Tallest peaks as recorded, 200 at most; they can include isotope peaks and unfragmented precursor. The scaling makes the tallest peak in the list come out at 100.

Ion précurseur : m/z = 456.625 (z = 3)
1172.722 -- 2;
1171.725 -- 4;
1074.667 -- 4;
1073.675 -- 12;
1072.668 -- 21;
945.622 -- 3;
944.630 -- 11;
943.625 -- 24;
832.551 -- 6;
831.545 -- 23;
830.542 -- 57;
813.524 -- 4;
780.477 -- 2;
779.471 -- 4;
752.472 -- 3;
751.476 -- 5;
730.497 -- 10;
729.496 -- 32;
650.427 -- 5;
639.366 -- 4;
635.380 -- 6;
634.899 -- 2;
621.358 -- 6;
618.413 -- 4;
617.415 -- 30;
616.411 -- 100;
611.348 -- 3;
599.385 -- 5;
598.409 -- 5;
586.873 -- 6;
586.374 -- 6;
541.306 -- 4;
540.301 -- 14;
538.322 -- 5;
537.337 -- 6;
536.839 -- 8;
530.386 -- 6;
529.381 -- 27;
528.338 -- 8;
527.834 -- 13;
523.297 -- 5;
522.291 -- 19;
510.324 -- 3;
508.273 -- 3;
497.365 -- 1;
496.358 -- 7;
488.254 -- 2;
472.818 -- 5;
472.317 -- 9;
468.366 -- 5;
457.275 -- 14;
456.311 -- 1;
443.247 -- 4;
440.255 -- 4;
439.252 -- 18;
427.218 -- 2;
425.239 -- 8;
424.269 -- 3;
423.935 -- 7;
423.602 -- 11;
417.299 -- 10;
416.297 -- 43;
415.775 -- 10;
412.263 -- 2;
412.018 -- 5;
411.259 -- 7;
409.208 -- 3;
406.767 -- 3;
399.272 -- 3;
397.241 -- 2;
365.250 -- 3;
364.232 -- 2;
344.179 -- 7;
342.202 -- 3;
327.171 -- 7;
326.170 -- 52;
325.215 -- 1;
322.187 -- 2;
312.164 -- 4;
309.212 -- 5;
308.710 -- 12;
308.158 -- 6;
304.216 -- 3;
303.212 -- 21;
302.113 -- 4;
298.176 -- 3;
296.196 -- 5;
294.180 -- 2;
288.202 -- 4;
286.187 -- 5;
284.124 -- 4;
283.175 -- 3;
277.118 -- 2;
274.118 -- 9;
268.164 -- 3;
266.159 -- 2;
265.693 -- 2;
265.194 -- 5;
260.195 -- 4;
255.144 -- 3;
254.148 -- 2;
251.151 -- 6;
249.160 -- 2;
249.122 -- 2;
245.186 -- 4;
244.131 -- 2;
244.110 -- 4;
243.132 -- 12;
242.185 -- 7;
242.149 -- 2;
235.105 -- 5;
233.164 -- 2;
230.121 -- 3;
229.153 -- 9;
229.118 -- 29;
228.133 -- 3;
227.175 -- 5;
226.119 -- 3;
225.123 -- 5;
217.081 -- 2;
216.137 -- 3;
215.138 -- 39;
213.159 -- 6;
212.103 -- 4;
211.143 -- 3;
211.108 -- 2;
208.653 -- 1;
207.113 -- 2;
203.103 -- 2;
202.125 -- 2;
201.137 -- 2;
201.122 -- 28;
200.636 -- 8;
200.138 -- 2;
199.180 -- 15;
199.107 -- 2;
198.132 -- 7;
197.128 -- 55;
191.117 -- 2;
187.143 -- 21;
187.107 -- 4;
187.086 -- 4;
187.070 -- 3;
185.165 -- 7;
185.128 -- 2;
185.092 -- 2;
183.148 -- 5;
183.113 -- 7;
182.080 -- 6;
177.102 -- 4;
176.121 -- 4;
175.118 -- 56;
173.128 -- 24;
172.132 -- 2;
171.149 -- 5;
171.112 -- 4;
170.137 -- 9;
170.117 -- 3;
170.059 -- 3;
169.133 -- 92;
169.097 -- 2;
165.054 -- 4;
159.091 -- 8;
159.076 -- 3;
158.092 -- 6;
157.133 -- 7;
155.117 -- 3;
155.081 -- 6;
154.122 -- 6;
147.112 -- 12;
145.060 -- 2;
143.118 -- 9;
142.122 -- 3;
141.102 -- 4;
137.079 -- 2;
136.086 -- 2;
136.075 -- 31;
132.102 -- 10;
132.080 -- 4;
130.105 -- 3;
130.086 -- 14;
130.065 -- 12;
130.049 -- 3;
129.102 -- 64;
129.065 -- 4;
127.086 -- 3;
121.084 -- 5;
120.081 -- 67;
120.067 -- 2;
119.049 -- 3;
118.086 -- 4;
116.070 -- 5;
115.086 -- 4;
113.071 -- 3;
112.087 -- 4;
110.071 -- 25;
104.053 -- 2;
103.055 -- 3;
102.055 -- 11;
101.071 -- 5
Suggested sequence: VPVEITISLLKR
Confidence: 99%
Molecular formula: C63H114N16O17
Calculated mass: 1366.8548 Da
Explained intensity: 64%
Bond coverage: 11 of 11
Source protein: UMP-CMP kinase (CMPK1, P30085)
Species: Homo sapiens
Neutral mass: 1366.853 Da
Order taken from the database: none
Fragment ions: E immonium (102.055), R-NH3 immonium (112.087), y1-NH3 (158.092), a2 (169.133), a2 isotope (170.137), internal-IS-CO (173.128), y1 (175.118), y1 isotope (176.121), internal-IS-H2O (183.113), internal-IT-CO (187.143), b2 (197.128), b2 isotope (198.132), internal-LL-CO (199.180), y3-NH3^2 (200.138), internal-IS (201.122), internal-IS isotope (202.125), y3^2 (208.653), internal-VE-H2O (211.108), internal-IT (215.138), internal-EI-H2O (225.123), internal-LL (227.175), internal-VE (229.118), internal-VE isotope (230.121), internal-LK (242.185), internal-EI (243.132), y4^2 (265.194), y4^2 isotope (265.693), y2-NH3 (286.187), b3 (296.196), y2 (303.212), y2 isotope (304.216), internal-PVE-H2O (308.158), y5^2 (308.710), y5^2 isotope (309.212), internal-PVE (326.170), internal-PVE isotope (327.171), internal-VEI (342.202), internal-EIT (344.179), y6^2 (365.250), a4 (397.241), y3-NH3 (399.272), y7-H2O^2 (406.767), y7^2 (415.775), y3 (416.297), y3 isotope (417.299), y11^3 (423.602), y11^3 isotope (423.935), y11^3 2nd isotope (424.269), b4 (425.239), internal-PVEI (439.252), internal-PVEI isotope (440.255), internal-VEIT (443.247), y8^2 (472.317), y8^2 isotope (472.818), a5 (510.324), y9-H2O^2 (527.834), y9-H2O^2 isotope (528.338), y4 (529.381), y4 isotope (530.386), y9^2 (536.839), y9^2 isotope (537.337), b5 (538.322), internal-PVEIT (540.301), internal-PVEIT isotope (541.306), y10^2 (586.374), y10^2 isotope (586.873), y5-NH3 (599.385), y5 (616.411), y5 isotope (617.415), y5 2nd isotope (618.413), b6-H2O (621.358), y11^2 (634.899), b6 (639.366), y6 (729.496), y6 isotope (730.497), y7-NH3 (813.524), y7 (830.542), y7 isotope (831.545), y7 2nd isotope (832.551), y8 (943.625), y8 isotope (944.630), y9 (1072.668), y9 isotope (1073.675)

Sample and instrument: This sample is of Homo sapiens origin. The sample: material: peripheral blood mononuclear cells; treatment: inflammatory stimulation plus dexamethasone; extract: cytoplasmic proteins. Frag. method: HCD.